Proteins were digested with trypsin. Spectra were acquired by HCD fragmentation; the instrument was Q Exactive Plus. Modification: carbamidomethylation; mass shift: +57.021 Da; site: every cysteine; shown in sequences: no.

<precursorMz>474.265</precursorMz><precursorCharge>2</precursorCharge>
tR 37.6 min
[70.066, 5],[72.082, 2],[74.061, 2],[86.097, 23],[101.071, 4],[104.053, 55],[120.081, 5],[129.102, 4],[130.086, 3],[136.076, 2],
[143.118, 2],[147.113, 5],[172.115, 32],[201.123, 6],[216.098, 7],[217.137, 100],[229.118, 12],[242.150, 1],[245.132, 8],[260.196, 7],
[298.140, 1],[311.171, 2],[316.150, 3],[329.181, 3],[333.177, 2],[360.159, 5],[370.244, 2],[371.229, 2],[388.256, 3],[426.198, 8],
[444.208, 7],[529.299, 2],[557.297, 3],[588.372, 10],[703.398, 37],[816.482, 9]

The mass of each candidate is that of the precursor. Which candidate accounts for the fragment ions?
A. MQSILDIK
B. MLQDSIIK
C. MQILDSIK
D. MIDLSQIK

D, which is MIDLSQIK. Ion types: b and y; matched: 3 for A, 5 for B, 3 for C and 8 for D.

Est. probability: 99%
Annotation:
| m/z | ion |
|---|---|
| 217.137 | a2 |
| 104.053 | M immonium |
| 703.398 | y6 |
| 86.097 | L/I immonium |
| 229.118 | internal-ID |
| 588.372 | y5 |
| 816.482 | y7 |
| 245.132 | b2 |
| 444.208 | internal-DLSQ |
| 260.196 | y2 |
| 216.098 | internal-SQ |
| 201.123 | internal-LS |
| 147.113 | y1 |
| 360.159 | b3 |
| 101.071 | Q immonium |
| 129.102 | y1-H2O |
| 388.256 | y3 |
| 329.181 | internal-LSQ |
| 316.150 | internal-DLS |
| 130.086 | y1-NH3 |
| 371.229 | y3-NH3 |
| 370.244 | y3-H2O |
| 311.171 | internal-LSQ-H2O |
| 298.140 | internal-DLS-H2O |
| 242.150 | internal-QI |